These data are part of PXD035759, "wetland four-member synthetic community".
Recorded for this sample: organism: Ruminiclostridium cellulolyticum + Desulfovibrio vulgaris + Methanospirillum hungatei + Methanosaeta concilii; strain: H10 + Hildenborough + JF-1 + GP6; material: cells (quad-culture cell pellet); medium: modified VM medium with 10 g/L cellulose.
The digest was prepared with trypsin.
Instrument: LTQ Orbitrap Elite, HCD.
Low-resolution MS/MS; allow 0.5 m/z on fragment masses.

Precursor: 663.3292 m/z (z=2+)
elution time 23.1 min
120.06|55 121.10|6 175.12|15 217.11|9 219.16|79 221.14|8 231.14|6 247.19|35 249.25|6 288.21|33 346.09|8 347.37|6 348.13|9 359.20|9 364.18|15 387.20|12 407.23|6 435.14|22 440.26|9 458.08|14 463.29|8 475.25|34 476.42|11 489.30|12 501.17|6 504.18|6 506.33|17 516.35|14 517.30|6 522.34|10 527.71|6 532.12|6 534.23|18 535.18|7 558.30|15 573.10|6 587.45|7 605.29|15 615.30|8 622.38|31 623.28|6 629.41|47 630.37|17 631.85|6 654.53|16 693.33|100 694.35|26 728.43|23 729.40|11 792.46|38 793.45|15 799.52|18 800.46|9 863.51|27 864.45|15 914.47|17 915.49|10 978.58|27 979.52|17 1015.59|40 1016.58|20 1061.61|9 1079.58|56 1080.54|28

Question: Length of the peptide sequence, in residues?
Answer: 13 amino acid residues.

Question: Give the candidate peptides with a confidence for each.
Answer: VFTDAVAM(+15.99)GGSVR [99%]

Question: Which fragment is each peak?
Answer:
immonium F 120.06
y1 175.12
a2 219.16
b2 247.19
y7 2+ 347.37
b3 348.13
b4 463.29
y5 475.25
y5 isotope 476.42
a5 506.33
b5-H2O 516.35
b5 534.23
b5 isotope 535.18
b6-H2O 615.30
y6 622.38
y6 isotope 623.28
precursor-H2O 2+ 654.53
y7 693.33
y7 isotope 694.35
y8 792.46
y8 isotope 793.45
y9 863.51
y9 isotope 864.45
y10 978.58
y10 isotope 979.52
y11 1079.58
y11 isotope 1080.54

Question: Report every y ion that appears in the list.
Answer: y1, y5, y6, y7, y8, y9, y10 and y11.

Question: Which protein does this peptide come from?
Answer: Aspartate--tRNA ligase (aspS, B8I3F1, Ruminiclostridium cellulolyticum), residues 317 to 329.